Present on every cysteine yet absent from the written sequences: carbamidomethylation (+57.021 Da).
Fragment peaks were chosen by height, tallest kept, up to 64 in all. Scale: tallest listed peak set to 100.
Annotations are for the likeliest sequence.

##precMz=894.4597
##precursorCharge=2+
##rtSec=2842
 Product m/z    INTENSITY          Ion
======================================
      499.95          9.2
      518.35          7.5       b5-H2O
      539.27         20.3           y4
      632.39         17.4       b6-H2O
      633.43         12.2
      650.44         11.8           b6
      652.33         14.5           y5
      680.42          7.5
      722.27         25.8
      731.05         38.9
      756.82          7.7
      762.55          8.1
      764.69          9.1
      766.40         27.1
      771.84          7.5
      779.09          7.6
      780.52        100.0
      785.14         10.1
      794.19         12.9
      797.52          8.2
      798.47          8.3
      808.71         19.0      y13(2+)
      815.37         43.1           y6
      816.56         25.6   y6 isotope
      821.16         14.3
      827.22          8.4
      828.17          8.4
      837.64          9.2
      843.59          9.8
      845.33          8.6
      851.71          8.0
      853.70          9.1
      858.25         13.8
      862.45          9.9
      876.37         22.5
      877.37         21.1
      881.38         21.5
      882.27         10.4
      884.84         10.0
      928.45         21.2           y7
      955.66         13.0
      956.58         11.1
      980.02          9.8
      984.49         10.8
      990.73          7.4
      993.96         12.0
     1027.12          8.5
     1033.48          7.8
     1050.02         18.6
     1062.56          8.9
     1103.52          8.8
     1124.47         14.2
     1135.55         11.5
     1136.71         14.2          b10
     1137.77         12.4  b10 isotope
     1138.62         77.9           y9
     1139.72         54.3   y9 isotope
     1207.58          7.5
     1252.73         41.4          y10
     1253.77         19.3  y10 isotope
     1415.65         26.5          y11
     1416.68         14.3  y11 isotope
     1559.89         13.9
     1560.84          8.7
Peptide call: TASIYNPIIYIM(ox)MNK
ID confidence: 55%
Runners-up: TASIYNPIIYIMM(ox)NK (40%)
The doubt is over which residue is modified.

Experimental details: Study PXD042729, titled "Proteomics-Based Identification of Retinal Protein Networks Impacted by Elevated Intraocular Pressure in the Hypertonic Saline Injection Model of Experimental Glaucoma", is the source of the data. The biological material was derived from Rattus norvegicus. Recorded for this sample: strain: Brown Norway; material: retina; health: ocular hypertension; treatment: hypertonic saline episcleral vein injection; time: 3 weeks after ocular hypertension. Enzymatic digestion was performed using trypsin. The peptides were measured on LTQ Orbitrap Velos. The fragment scans are low resolution (about ±0.5 m/z).